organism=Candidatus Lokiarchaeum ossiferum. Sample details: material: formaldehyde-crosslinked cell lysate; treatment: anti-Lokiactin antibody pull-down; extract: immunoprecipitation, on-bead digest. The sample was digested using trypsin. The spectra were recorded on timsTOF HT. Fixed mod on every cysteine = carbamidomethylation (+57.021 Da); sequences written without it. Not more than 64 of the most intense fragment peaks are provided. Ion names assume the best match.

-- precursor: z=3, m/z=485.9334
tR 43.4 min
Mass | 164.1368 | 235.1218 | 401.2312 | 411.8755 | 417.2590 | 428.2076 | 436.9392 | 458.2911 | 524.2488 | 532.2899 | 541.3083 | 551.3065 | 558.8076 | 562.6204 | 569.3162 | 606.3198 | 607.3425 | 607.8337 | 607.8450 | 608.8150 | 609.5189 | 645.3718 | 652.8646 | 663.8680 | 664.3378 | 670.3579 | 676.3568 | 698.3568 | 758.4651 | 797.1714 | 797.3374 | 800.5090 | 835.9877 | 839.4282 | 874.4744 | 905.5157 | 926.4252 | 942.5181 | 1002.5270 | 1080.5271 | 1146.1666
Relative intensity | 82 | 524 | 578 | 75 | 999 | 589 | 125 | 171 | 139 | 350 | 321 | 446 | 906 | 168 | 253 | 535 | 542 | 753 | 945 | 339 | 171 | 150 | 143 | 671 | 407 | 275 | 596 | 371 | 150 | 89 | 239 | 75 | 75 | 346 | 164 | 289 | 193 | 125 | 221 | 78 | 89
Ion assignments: 417.2590 -> y3; 532.2899 -> y4; 645.3718 -> y5; 758.4651 -> y6; 905.5157 -> y7; 558.8076 -> y9²⁺; 607.3425 -> y10²⁺; 698.3568 -> b6; 1002.5270 -> y8-NH3; 670.3579 -> a6; 569.3162 -> internal PPNFL
Shortlist:
1) IEPPNFLLDNRK: confident, 99%
Chemical formula: C66H106N18O19 | Calculated mass: 1454.7882 Da | Mass error: -6.7 ppm | Matched intensity: 33% | Cleavages seen: 7 of 11 | Organism: Candidatus Lokiarchaeum | Order taken from the database: I1-E2, P4-N5, N10-K12